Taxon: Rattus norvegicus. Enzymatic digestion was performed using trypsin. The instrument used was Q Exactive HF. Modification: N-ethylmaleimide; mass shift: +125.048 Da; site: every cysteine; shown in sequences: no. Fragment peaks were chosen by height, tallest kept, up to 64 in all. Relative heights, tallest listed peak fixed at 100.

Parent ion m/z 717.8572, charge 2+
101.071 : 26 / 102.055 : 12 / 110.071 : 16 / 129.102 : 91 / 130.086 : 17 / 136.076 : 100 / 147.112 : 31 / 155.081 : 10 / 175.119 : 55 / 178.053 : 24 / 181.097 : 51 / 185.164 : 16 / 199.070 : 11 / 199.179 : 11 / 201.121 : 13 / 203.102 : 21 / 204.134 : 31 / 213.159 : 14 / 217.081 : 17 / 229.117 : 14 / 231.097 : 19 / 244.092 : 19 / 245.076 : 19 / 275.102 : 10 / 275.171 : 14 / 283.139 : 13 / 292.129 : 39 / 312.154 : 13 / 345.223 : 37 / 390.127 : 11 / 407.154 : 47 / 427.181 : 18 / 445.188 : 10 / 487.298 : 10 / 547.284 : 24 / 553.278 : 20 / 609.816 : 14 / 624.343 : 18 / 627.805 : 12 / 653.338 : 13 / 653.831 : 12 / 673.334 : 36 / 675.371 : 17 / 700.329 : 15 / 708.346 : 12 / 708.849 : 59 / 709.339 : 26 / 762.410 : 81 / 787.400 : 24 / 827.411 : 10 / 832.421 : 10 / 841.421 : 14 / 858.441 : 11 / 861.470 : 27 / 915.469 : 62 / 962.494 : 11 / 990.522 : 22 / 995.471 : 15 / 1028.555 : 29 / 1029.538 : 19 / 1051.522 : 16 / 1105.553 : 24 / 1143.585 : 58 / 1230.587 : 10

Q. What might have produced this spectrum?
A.
  ESLDEVSKSDLGR (confident)

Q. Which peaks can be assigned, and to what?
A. 102.055: a1 | 175.119: y1 | 199.070: b2-18 | 217.081: b2 | 312.154: b3-18 | 345.223: y3 | 427.181: b4-18 | 445.188: b4 | 547.284: y5 | 553.278: y10^2+ | 609.816: y11^2+ | 653.338: y12^2+ | 675.371: y6 | 708.849: p-18^2+ | 709.339: p-17^2+ | 762.410: y7 | 861.470: y8 | 990.522: y9 | 1105.553: y10

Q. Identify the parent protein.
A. Mitochondrial import inner membrane translocase subunit TIM44 (Timm44, O35094), residues 132 to 144.